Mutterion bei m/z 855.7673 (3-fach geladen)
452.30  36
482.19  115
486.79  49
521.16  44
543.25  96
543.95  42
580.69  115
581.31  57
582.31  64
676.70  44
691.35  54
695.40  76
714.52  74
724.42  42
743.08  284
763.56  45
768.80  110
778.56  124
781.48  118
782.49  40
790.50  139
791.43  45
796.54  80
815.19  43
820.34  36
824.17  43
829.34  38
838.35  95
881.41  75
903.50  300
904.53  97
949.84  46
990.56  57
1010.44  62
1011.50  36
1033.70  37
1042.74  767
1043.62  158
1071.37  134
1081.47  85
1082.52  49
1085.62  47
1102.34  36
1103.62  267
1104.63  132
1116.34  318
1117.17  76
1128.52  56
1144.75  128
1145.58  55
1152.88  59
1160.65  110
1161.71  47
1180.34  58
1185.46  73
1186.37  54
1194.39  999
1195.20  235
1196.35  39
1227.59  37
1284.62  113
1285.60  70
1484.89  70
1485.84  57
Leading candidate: (tmtpro)-EEQVISLGPQVAEGENVFGVC(cam) [very high, 99%]
PTMs: a TMTpro tag on the N-terminus and carbamidomethylation on C21
Chemical formula: C105[13C]7H178N26[15N]2O38S
Precursor error: +1.9 ppm
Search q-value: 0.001
From protein: Small ribosomal subunit protein uS11 (RPS14, P62263)
Residues: 11-31
Termini: one end was not made by the enzyme
Order not shown by the fragments: E1-Q3, P9-V11, G14-E15
Fragment matches: 482.19 [y4], 581.31 [y5], 695.40 [y6], 881.41 [y8], 1010.44 [y9], 1081.47 [y10], 691.35 [b3], 790.50 [b4], 903.50 [b5], 990.56 [b6], 1103.62 [b7], 1160.65 [b8], 1484.89 [b11], 743.08 [b11 2+], 778.56 [b12 2+], 1042.74 [b17 2+], 1116.34 [b18 2+], 1144.75 [b19 2+], 1194.39 [b20 2+], 1085.62 [b7-H2O], 791.43 [b4 M+1], 904.53 [b5 M+1], 1011.50 [y9 M+1], 1082.52 [y10 M+1], 1104.63 [b7 M+1], 1161.71 [b8 M+1], 1485.84 [b11 M+1]

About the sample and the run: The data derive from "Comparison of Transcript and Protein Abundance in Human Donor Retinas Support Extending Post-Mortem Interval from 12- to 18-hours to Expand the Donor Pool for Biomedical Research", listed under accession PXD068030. Taxon: Homo sapiens. The sample: material: retina (macular punch inferior to fovea); mixed in multiplex: post-mortem interval 12 h and 18 h, 7 donors; fraction: high pH fraction 20% acetonitrile. Proteins were digested with trypsin. Instrument and fragmentation method: Orbitrap Eclipse, CID. The fragment scans are low resolution (about ±0.5 m/z).